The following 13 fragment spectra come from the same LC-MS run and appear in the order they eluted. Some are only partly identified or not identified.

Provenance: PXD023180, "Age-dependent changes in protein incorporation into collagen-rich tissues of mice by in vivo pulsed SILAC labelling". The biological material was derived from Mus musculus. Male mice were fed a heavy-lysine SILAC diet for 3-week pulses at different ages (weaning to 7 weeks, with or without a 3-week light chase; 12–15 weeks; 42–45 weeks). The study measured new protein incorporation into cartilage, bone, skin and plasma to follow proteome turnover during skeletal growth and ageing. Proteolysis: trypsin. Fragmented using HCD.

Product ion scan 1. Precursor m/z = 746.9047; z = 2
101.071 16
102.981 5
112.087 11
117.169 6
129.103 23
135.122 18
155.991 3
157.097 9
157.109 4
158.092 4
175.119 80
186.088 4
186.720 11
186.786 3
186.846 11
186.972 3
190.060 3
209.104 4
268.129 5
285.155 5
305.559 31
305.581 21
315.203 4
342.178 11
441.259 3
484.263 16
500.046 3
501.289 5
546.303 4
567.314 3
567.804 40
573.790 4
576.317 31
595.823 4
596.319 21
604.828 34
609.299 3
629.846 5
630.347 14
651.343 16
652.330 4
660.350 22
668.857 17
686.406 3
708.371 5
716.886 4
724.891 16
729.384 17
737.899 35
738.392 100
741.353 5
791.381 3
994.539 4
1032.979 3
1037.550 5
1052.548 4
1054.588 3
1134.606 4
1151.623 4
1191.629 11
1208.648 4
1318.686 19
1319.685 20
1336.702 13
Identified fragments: 101.071 = immonium Q | 112.087 = immonium R-NH3 | 129.103 = a2 | 157.097 = b2 | 157.109 = y1-H2O | 158.092 = y1-NH3 | 175.119 = y1 | 186.088 = internal QG | 268.129 = b3-NH3 | 285.155 = b3 | 342.178 = b4 | 484.263 = y4-NH3 | 501.289 = y4 | 567.314 = y11-H2O++ | 567.804 = y11-NH3++ | 576.317 = y11++ | 595.823 = y12-H2O++ | 596.319 = y12-NH3++ | 604.828 = y12++ | 609.299 = b7 | 660.350 = y13-NH3++ | 668.857 = y13++ | 686.406 = y6 | 737.899 = p-H2O++ | 738.392 = p-NH3++ | 1037.550 = y10-NH3 | 1134.606 = y11-NH3 | 1151.623 = y11 | 1191.629 = y12-NH3 | 1208.648 = y12 | 1318.686 = b14 | 1319.685 = y13-NH3 | 1336.702 = y13
Suggested sequence: GVQGPP[Oxidation]GPTGKP[Oxidation]GRR (confidence 70%)

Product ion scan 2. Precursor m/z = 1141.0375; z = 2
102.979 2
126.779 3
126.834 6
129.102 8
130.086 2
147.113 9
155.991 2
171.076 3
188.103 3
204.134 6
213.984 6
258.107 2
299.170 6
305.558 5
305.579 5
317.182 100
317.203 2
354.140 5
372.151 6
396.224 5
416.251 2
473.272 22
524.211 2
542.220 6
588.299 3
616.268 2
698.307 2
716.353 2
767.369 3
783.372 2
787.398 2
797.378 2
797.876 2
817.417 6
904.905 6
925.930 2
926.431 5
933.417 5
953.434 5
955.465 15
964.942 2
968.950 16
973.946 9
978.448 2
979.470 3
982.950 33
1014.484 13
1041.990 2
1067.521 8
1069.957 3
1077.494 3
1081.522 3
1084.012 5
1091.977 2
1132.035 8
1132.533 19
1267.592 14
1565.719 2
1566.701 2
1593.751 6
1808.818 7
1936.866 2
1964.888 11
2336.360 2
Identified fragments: 129.102 = y1-H2O | 130.086 = y1-NH3 | 147.113 = y1 | 171.076 = internal GP[Oxidation] | 204.134 = y2 | 258.107 = internal P[Oxidation]GS | 299.170 = y3-H2O | 317.182 = y3 | 354.140 = b5-H2O | 372.151 = b5 | 396.224 = internal P[Oxidation]GPK | 416.251 = y4 | 473.272 = y5 | 524.211 = b7-H2O | 542.220 = b7 | 588.299 = y6 | 716.353 = y8 | 767.369 = b9 | 787.398 = y9 | 904.905 = b21++ | 933.417 = b22++ | 953.434 = b11 | 955.465 = y21++ | 973.946 = b23-H2O++ | 982.950 = b23++ | 1014.484 = y12 | 1081.522 = b12 | 1084.012 = y24++ | 1132.035 = p-H2O++ | 1132.533 = p-NH3++ | 1267.592 = b14 | 1565.719 = b18 | 1808.818 = b21 | 1964.888 = b23
Suggested sequence: GGP[Oxidation]GSP[Oxidation]GPKGEKGEP[Oxidation]GGAGADGVP[Oxidation]GK (confidence 70%)

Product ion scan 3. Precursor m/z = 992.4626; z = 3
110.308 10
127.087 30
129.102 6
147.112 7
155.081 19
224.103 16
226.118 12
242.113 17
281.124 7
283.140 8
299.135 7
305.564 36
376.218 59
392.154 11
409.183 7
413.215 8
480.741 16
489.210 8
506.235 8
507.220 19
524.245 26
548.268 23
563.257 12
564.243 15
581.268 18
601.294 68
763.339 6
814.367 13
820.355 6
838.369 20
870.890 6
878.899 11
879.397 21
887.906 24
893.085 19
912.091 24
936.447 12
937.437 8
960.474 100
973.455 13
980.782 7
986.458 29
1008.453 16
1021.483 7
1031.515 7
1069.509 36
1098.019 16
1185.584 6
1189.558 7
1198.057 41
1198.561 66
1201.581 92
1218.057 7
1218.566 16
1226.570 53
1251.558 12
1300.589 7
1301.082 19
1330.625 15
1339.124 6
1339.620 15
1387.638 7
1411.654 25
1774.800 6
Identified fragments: 127.087 = a2 | 129.102 = y1-H2O | 147.112 = y1 | 155.081 = b2 | 224.103 = b3-H2O | 226.118 = internal PQ | 242.113 = b3 | 281.124 = b4-H2O | 283.140 = internal GPQ | 299.135 = b4 | 376.218 = y4 | 413.215 = internal P[Oxidation]GNK | 480.741 = y10++ | 506.235 = b6-H2O | 507.220 = b6-NH3 | 524.245 = b6 | 548.268 = y6 | 563.257 = b7-H2O | 564.243 = b7-NH3 | 581.268 = b7 | 601.294 = y13++ | 763.339 = b9-H2O | 820.355 = b10-H2O | 838.369 = b10 | 878.899 = b20-H2O++ | 879.397 = b20-NH3++ | 887.906 = b20++ | 912.091 = y30+++ | 960.474 = y10 | 973.455 = y32+++ | 986.458 = p-H2O+++ | 1008.453 = b23++ | 1031.515 = y11 | 1069.509 = y23++ | 1098.019 = y24++ | 1198.057 = y26++ | 1198.561 = y26++ iso1 | 1201.581 = y13 | 1218.057 = y27-NH3++ | 1218.566 = y27-NH3++ iso1 | 1226.570 = y27++ | 1300.589 = b29++ | 1301.082 = b29++ iso1 | 1330.625 = b15 | 1339.124 = y29++ | 1339.620 = y29++ iso1 | 1774.800 = b20
Suggested sequence: GPSGPQGP[Oxidation]SGPP[Oxidation]GPKGNSGEP[Oxidation]GAP[Oxidation]GNKGDTGAK (confidence 35%)

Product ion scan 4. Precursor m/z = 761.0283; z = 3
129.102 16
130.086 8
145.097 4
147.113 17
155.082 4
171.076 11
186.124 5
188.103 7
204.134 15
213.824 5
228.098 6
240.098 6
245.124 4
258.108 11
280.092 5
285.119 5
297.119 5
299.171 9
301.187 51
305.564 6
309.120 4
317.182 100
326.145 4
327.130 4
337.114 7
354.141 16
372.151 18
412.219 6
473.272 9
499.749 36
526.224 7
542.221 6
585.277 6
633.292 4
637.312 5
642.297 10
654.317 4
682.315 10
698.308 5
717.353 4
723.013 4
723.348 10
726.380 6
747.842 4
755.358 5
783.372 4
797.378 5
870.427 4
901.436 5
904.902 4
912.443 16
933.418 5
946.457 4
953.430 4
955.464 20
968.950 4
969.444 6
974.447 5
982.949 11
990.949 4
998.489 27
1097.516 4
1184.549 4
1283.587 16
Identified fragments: 129.102 = y1-H2O | 130.086 = y1-NH3 | 147.113 = y1 | 155.082 = internal PG | 171.076 = internal GP[Oxidation] | 186.124 = y2-H2O | 204.134 = y2 | 228.098 = b3 | 240.098 = internal P[Oxidation]GS-H2O | 258.108 = internal P[Oxidation]GS | 285.119 = b4 | 299.171 = y3-H2O | 317.182 = y3 | 354.141 = b5-H2O | 372.151 = b5 | 412.219 = internal P[Oxidation]GP[Oxidation]K | 473.272 = y5 | 499.749 = y12++ | 542.221 = b7 | 633.292 = b14-H2O++ | 642.297 = b14++ | 682.315 = b15-NH3++ | 723.013 = y24+++ | 747.842 = b17++ | 755.358 = p-NH3+++ | 870.427 = y19++ | 901.436 = y11 | 904.902 = b21++ | 933.418 = b22++ | 946.457 = y21-H2O++ | 955.464 = y21++ | 982.949 = b23++ | 998.489 = y12 | 1097.516 = b12 | 1184.549 = y14 | 1283.587 = b14
Suggested sequence: GGP[Oxidation]GSP[Oxidation]GP[Oxidation]KGEKGEPGGAGADGVP[Oxidation]GK (confidence 70%)

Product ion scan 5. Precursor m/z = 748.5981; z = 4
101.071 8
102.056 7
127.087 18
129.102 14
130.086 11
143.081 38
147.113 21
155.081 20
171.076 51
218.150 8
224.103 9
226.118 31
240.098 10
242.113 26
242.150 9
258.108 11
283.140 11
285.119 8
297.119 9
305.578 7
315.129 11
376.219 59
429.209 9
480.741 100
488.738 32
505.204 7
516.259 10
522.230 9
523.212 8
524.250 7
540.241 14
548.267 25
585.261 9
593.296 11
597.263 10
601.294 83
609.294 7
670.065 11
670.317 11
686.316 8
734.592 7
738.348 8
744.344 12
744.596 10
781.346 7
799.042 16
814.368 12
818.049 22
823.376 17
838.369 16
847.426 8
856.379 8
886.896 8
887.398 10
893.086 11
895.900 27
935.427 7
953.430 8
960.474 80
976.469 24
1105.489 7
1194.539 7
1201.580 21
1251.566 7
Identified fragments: 101.071 = immonium Q | 102.056 = immonium E | 127.087 = internal GP-CO | 129.102 = y1-H2O | 130.086 = y1-NH3 | 143.081 = a2 | 147.113 = y1 | 155.081 = internal GP | 171.076 = b2 | 218.150 = y2 | 224.103 = internal SGP-H2O | 226.118 = internal PQ | 240.098 = b3-H2O | 242.113 = internal SGP | 242.150 = internal P[Oxidation]K | 258.108 = b3 | 283.140 = internal GPQ | 285.119 = internal P[Oxidation]GN | 297.119 = b4-H2O | 315.129 = b4 | 376.219 = y4 | 480.741 = y10++ | 516.259 = y11++ | 522.230 = b6-H2O | 523.212 = b6-NH3 | 540.241 = b6 | 548.267 = y6 | 585.261 = internal P[Oxidation]GNKGD | 597.263 = b7 | 601.294 = y13++ | 686.316 = y22+++ | 744.344 = p-NH3++++ | 744.596 = p-NH3++++ iso1 | 781.346 = b9 | 799.042 = y26+++ | 814.368 = y18-H2O++ | 818.049 = y27+++ | 823.376 = y18++ | 838.369 = b10 | 847.426 = y9 | 886.896 = b20-H2O++ | 887.398 = b20-H2O++ iso1 | 893.086 = y29+++ | 895.900 = b20++ | 935.427 = b11 | 960.474 = y10 | 1105.489 = b13 | 1201.580 = y13
Suggested sequence: GP[Oxidation]SGPQGPSGPP[Oxidation]GP[Oxidation]KGNSGEP[Oxidation]GAP[Oxidation]GNKGDTGAK (confidence 55%); GP[Oxidation]SGPQGPSGP[Oxidation]P[Oxidation]GPKGNSGEP[Oxidation]GAP[Oxidation]GNKGDTGAK (confidence 10%)
These differ only in where the modification sits.

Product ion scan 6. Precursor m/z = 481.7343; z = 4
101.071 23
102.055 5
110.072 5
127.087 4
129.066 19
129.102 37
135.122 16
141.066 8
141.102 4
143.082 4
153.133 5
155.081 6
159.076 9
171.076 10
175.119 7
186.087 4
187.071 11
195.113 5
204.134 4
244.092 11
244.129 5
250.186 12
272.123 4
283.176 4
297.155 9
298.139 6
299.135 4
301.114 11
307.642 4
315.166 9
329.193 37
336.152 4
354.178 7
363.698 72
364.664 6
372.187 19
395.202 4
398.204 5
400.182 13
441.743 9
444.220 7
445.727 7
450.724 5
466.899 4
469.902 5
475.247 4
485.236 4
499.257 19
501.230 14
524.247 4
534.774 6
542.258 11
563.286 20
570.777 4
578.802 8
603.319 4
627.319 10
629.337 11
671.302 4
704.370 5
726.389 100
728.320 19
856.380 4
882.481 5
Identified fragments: 101.071 = internal GA-CO | 102.055 = immonium E | 127.087 = internal PG-CO | 129.066 = internal GA | 143.082 = internal P[Oxidation]G-CO | 155.081 = internal PG | 159.076 = a2 | 171.076 = internal P[Oxidation]G | 175.119 = y1 | 186.087 = internal GGA | 187.071 = b2 | 244.092 = internal GAD | 244.129 = internal KD | 272.123 = internal DGV | 283.176 = internal PGK | 297.155 = b3-H2O | 298.139 = b3-NH3 | 299.135 = internal P[Oxidation]GGA | 301.114 = internal GADG | 307.642 = b6++ | 315.166 = b3 | 329.193 = y3 | 336.152 = b7++ | 354.178 = b4-H2O | 363.698 = y7++ | 364.664 = b8++ | 372.187 = b4 | 398.204 = internal PGKD | 400.182 = b9++ | 441.743 = y9++ | 444.220 = y4 | 499.257 = y10++ | 501.230 = b5 | 534.774 = y11++ | 563.286 = y12++ | 627.319 = y14++ | 629.337 = y6 | 671.302 = b7 | 726.389 = y7 | 728.320 = b8 | 856.380 = b10 | 882.481 = y9
Suggested sequence: GEKGEP[Oxidation]GGAGADGVPGKDGPR (confidence 75%)

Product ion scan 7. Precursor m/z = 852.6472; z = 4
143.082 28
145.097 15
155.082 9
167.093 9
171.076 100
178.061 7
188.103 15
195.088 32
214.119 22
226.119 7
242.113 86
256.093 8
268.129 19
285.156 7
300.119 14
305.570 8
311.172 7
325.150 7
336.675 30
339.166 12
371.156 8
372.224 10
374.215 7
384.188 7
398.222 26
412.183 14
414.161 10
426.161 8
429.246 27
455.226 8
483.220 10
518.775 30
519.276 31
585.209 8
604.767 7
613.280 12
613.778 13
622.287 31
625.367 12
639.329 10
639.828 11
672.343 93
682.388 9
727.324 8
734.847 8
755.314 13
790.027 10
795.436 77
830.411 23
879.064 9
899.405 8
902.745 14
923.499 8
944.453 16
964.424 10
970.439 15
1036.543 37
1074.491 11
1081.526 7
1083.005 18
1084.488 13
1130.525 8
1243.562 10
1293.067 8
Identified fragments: 167.093 = a2 | 195.088 = b2 | 242.113 = internal P[Oxidation]GA | 285.156 = internal QGV | 300.119 = internal GEP[Oxidation] | 336.675 = y7++ | 371.156 = internal EP[Oxidation]GA | 374.215 = y4 | 412.183 = internal P[Oxidation]GAP[Oxidation]G | 414.161 = internal P[Oxidation]GEN | 613.280 = y13-H2O++ | 613.778 = y13-NH3++ | 622.287 = y13++ | 672.343 = y7 | 727.324 = b15++ | 830.411 = y9 | 879.064 = b28+++ | 899.405 = b9 | 944.453 = y10 | 1074.491 = b23-NH3++ | 1083.005 = b23++ | 1084.488 = b11 | 1130.525 = y12 | 1243.562 = y13
Suggested sequence: GHSGM[Oxidation]DGLKGQP[Oxidation]GAQGVKGEP[Oxidation]GAP[Oxidation]GENGTP[Oxidation]GQAGAR (confidence 35%)

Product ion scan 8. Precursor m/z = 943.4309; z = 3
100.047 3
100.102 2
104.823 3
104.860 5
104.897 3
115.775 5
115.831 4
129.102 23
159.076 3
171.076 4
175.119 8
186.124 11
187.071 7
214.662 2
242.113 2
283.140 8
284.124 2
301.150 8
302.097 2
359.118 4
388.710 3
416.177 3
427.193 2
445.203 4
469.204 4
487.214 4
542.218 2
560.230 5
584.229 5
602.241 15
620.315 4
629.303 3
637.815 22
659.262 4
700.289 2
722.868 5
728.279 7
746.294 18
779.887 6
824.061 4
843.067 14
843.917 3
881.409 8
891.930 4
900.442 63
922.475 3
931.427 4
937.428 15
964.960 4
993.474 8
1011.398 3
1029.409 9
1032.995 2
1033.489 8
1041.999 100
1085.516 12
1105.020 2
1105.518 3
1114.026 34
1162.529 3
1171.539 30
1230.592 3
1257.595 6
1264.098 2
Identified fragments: 159.076 = a2 | 171.076 = internal P[Oxidation]G | 175.119 = y1 | 186.124 = internal GK | 187.071 = b2 | 242.113 = internal GSP | 284.124 = internal PGE | 301.150 = internal DGK | 302.097 = b3 | 359.118 = b4 | 388.710 = y7++ | 416.177 = internal DGKD | 469.204 = b5-H2O | 487.214 = b5 | 584.229 = b6-H2O | 602.241 = b6 | 620.315 = y6 | 629.303 = y13-NH3++ | 637.815 = y13++ | 659.262 = b7 | 722.868 = y15++ | 728.279 = b8-H2O | 746.294 = b8 | 779.887 = y16++ | 843.067 = y27+++ | 843.917 = y18++ | 881.409 = y28+++ | 891.930 = y19-NH3++ | 900.442 = y19++ | 937.428 = p-H2O+++ | 964.960 = y20++ | 993.474 = y21++ | 1011.398 = b11-H2O | 1029.409 = b11 | 1032.995 = y22-H2O++ | 1033.489 = y22-NH3++ | 1041.999 = y22++ | 1085.516 = y23++ | 1105.020 = y24-H2O++ | 1105.518 = y24-NH3++ | 1114.026 = y24++ | 1162.529 = y25-H2O++ | 1171.539 = y25++ | 1257.595 = y13-NH3 | 1264.098 = y27++
Suggested sequence: GEDGKDGSPGEP[Oxidation]GANGLP[Oxidation]GAAGERGPSGFR (confidence 75%)

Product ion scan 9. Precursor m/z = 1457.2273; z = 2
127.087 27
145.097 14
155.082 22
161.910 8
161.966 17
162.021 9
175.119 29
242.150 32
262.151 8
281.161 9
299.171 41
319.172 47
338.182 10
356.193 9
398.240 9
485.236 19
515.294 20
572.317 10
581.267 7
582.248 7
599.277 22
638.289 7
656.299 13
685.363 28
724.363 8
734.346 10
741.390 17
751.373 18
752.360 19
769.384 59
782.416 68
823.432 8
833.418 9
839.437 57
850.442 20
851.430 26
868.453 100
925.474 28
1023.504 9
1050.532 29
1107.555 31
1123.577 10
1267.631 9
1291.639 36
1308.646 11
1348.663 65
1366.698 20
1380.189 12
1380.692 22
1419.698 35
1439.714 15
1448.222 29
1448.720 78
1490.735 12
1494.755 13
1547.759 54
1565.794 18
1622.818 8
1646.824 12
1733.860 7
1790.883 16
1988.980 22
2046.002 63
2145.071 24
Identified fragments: no ion series assigned
Suggested sequence: no peptide assigned

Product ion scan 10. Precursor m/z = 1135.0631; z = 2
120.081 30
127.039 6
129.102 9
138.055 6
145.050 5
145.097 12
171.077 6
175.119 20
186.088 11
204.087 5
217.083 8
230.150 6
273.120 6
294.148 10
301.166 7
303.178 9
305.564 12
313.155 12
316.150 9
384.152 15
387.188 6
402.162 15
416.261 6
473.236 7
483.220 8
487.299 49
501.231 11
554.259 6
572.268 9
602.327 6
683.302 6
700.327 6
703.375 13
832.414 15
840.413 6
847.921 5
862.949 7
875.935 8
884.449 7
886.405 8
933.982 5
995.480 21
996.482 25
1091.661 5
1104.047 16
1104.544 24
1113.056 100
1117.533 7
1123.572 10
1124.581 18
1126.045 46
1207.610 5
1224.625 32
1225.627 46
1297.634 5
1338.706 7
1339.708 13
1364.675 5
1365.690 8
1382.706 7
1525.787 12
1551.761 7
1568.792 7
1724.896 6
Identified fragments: 175.119 = y1 | 186.088 = b2 | 273.120 = b3 | 303.178 = y2 | 316.150 = internal SEV | 384.152 = b4-H2O | 387.188 = internal SEVA | 402.162 = b4 | 416.261 = y3 | 473.236 = a5 | 483.220 = b5-H2O | 487.299 = y4 | 501.231 = b5 | 554.259 = b6-H2O | 572.268 = b6 | 602.327 = y5 | 683.302 = b7-NH3 | 700.327 = b7 | 703.375 = y6 | 832.414 = y7 | 886.405 = b8 | 995.480 = y8 | 996.482 = y8 iso1 | 1123.572 = y9 | 1124.581 = y9 iso1 | 1224.625 = y10 | 1225.627 = y10 iso1
Suggested sequence: ANSEVAQWRTKYETDAIQR with an M+3 precursor (confidence 99%)
Molecular formula: C97H152N30O33 | Share of listed intensity explained: 47% | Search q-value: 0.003 | Stretches of unproven order: A1-N2

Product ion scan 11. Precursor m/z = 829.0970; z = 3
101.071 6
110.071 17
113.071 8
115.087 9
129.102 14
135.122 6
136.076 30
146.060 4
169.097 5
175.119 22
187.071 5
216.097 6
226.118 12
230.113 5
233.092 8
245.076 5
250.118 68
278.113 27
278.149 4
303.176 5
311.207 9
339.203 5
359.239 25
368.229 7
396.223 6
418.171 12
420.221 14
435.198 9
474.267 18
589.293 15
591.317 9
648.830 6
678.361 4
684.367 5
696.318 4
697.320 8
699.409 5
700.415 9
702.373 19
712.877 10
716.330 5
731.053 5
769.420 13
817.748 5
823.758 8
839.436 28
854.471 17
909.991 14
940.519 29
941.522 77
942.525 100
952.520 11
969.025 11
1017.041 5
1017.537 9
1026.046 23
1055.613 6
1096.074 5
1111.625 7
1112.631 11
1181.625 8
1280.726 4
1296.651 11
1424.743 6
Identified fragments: 101.071 = immonium Q | 110.071 = immonium H | 136.076 = immonium Y | 175.119 = y1 | 187.071 = internal DA | 216.097 = internal NT | 230.113 = internal TQ | 359.239 = y3 | 418.171 = b3-NH3 | 420.221 = y7++ | 435.198 = b3 | 474.267 = y4 | 589.293 = y5 | 591.317 = y10++ | 648.830 = y11++ | 684.367 = y6-H2O | 702.373 = y6 | 712.877 = y12++ | 769.420 = y13++ | 839.436 = y7 | 854.471 = y15++ | 909.991 = y16-NH3++ | 952.520 = y8 | 969.025 = y17++ | 1017.041 = y18-H2O++ | 1017.537 = y18-NH3++ | 1026.046 = y18++ | 1181.625 = y10 | 1296.651 = y11 | 1424.743 = y12
Suggested sequence: N[Deamidated]YRNTQGILKDTQLHLDDALR (confidence 85%)
Molecular formula: C106H173N33O36 | Share of listed intensity explained: 44% | Stretches of unproven order: N1-R3, T5-Q6, G7-I8, T12-Q13, A19-L20

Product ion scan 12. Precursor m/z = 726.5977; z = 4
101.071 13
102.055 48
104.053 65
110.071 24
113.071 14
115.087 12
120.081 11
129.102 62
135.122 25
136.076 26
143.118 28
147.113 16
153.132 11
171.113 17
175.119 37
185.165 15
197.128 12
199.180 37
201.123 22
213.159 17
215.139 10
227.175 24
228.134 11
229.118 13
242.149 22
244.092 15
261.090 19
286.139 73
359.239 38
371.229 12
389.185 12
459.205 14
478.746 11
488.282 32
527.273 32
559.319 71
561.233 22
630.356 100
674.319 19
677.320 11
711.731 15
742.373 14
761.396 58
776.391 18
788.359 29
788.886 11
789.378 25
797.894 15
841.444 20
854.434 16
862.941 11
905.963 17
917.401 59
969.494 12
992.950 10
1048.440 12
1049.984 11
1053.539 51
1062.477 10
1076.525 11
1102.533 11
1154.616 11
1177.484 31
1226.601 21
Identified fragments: 101.071 = immonium Q | 102.055 = immonium E | 104.053 = immonium M | 110.071 = immonium H | 175.119 = y1 | 201.123 = internal DL-CO | 228.134 = internal LN | 229.118 = internal DL | 242.149 = internal IQ | 244.092 = internal NE | 261.090 = internal ME | 286.139 = internal GDL | 359.239 = y3 | 389.185 = b3 | 459.205 = b8++ | 488.282 = y4 | 559.319 = y5 | 561.233 = b5 | 630.356 = y6 | 674.319 = b6 | 677.320 = y12-NH3++ | 742.373 = y13++ | 761.396 = y7 | 788.359 = b7 | 797.894 = y14-NH3++ | 854.434 = y15-NH3++ | 862.941 = y15++ | 917.401 = b8 | 1048.440 = b9 | 1062.477 = b18-NH3++ | 1102.533 = y10-NH3 | 1177.484 = b10
Suggested sequence: KMEGDLNEMEIQLNHSN[Deamidated]RMAAEALR with an M+2 precursor (confidence 60%); KMEGDLNEMEIQLN[Deamidated]HSNRMAAEALR with an M+2 precursor (confidence 30%)

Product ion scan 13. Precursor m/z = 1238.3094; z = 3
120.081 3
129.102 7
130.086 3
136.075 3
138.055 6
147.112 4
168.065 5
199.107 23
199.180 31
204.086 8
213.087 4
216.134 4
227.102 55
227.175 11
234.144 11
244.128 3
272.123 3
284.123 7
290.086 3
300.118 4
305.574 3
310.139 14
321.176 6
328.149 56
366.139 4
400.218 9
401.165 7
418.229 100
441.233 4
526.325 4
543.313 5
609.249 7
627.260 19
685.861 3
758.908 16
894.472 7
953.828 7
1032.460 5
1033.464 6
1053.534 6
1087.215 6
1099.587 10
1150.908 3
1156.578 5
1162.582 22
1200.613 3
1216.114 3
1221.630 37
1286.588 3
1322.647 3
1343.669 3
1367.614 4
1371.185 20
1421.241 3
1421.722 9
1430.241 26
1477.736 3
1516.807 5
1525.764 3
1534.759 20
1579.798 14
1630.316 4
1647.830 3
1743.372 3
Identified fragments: 120.081 = immonium F | 129.102 = y1-H2O | 130.086 = y1-NH3 | 136.075 = immonium Y | 147.112 = y1 | 199.180 = a2 | 216.134 = y2-H2O | 227.175 = b2 | 234.144 = y2 | 272.123 = internal PSS | 284.123 = internal ADP | 300.118 = internal PSD | 310.139 = internal PET-H2O | 321.176 = y3 | 328.149 = internal PET | 400.218 = y4-H2O | 401.165 = internal TPSD | 418.229 = y4 | 441.233 = internal LPET | 627.260 = internal PETPSD | 758.908 = y14++ | 894.472 = y16++ | 1162.582 = y31+++ | 1216.114 = y21++ | 1421.241 = y25-H2O++ | 1421.722 = y25-NH3++ | 1430.241 = y25++ | 1516.807 = y14 | 1579.798 = y28++ | 1630.316 = y29++ | 1647.830 = b29++ | 1743.372 = y31++
Suggested sequence: LLPETPSDPFAIWQITDRDYRPQVGVIADPSSK with an M+1 precursor (confidence 90%)
Molecular formula: C168H259N43O52 | Share of listed intensity explained: 60% | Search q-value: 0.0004 | Stretches of unproven order: P3-E4, P6-D8, P9-I12, W13-D17, R18-D19, Y20-D29